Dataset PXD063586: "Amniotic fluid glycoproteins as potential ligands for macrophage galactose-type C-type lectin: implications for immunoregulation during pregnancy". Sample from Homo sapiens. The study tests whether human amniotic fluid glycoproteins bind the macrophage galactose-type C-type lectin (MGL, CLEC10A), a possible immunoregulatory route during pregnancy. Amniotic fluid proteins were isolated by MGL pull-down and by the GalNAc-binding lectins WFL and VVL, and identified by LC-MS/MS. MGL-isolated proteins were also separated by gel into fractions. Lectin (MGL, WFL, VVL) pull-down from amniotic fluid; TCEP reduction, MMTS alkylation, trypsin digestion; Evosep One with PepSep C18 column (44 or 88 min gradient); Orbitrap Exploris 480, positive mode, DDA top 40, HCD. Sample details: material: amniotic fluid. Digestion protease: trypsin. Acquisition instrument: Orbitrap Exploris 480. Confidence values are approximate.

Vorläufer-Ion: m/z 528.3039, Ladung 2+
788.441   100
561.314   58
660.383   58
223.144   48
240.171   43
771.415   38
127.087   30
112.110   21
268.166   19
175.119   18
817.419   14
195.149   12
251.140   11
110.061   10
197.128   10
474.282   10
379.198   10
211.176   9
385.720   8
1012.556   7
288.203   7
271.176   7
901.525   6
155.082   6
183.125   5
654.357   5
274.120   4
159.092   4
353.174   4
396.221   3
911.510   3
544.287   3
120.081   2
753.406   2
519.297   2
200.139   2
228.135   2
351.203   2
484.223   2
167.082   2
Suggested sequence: (+26)-QIQVSWLR 0.85
Mods: an acetaldehyde adduct on the N-terminus
Theoretical neutral mass: 1054.5924 Da
Mass error: +0.8 ppm
Backbone bonds with an ion: 7 of 7
Protein's organism: Homo sapiens
Interpreted peaks: a1 = 127.087 | b1 = 155.082 | imm W = 159.092 | y1 = 175.119 | int(QV-CO) = 200.139 | int(QV) = 228.135 | a2 = 240.171 | b2-NH3 = 251.140 | b2 = 268.166 | y2-NH3 = 271.176 | int(SW) = 274.120 | y2 = 288.203 | b3-NH3 = 379.198 | y6-H2O 2+ = 385.720 | b3 = 396.221 | y3 = 474.282 | parent-H2O 2+ = 519.297 | y4-NH3 = 544.287 | y4 = 561.314 | y5 = 660.383 | y6-NH3 = 771.415 | y6 = 788.441 | y7 = 901.525